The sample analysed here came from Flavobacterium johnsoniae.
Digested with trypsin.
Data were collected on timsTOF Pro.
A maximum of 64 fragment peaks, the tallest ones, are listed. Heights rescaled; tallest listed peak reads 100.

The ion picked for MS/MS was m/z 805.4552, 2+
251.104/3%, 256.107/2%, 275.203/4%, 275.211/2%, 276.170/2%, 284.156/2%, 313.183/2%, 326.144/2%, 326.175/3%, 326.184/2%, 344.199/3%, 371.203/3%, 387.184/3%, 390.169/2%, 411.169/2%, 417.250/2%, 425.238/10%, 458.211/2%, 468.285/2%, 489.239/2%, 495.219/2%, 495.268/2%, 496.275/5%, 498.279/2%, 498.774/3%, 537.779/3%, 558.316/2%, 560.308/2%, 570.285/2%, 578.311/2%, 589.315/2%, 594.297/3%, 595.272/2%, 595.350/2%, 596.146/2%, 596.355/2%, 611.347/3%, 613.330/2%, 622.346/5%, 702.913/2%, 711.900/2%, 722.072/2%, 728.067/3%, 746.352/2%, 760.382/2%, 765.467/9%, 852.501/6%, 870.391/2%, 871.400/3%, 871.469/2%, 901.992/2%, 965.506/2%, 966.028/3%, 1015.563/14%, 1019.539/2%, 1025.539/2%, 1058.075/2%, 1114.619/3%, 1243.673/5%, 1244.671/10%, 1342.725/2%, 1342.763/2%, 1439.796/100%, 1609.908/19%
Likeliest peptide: AVPVEVYSPVFFKK, 0.99
Mods: none | Molecular formula: C80H120N16O19 | Intensity explained: 64% | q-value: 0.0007 | From protein: TonB-dependent receptor, plug (Fjoh_0928, A5FLE9) | Residues: 119-132 | Peptide ends: one end was not made by the enzyme | Residues the ladder does not order: A1-V2, P9-F12
Matched peaks: {"YS internal": 251.104, "y2": 275.211, "FK internal": 276.170, "PVF internal": 344.199, "VPVE internal": 425.238, "a5": 468.285, "b5": 496.275, "b6": 595.350, "y10-H2O²⁺": 613.330, "y10²⁺": 622.346, "y12-NH3²⁺": 711.900, "y6": 765.467, "y7": 852.501, "y8": 1015.563, "y9": 1114.619, "y10": 1243.673, "y11": 1342.725, "y12": 1439.796, "parent": 1609.908}